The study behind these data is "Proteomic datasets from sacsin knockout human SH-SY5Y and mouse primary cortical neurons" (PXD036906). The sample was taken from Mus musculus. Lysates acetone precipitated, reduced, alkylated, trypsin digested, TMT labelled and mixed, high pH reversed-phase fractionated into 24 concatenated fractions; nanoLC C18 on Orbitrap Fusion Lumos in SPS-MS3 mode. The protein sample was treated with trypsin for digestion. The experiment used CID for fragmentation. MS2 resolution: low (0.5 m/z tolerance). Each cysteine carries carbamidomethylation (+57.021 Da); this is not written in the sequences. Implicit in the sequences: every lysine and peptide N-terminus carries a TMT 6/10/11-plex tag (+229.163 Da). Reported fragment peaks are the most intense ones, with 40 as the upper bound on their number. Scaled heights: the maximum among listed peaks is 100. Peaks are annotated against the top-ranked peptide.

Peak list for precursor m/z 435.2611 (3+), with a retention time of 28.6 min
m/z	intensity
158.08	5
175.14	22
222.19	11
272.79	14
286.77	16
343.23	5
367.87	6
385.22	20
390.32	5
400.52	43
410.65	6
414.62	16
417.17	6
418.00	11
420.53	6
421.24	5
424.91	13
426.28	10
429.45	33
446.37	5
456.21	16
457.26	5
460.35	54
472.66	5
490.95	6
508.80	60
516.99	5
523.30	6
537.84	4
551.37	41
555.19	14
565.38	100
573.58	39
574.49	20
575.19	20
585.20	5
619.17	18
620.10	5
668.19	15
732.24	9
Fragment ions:
  175.14 y1 +R
  385.22 y3 +PI
  456.21 y4 +A
  619.17 y5 +Y
  732.24 y6 +I
  222.19 b2^2 +GR
  286.77 b3^2 +E
  343.23 b4^2 +I
  424.91 b5^2 +Y
  460.35 b6^2 +A
  508.80 b7^2 +P
  565.38 b8^2 +I
  426.28 b2-NH3
  555.19 b3-NH3
  429.45 prec-H2O^3
  457.26 y4 iso1
  620.10 y5 iso1
Candidate peptides:
- GREIYAPIR [almost certain]
Modified residues: only the fixed ones
Molecular formula: C56[13C]4H99N16[15N]O15
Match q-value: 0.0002
Source protein: Inactive hydroxysteroid dehydrogenase-like protein 1 (Hsdl1, Q8BTX9)
Position in protein: 129-137
Protein's organism: Mus musculus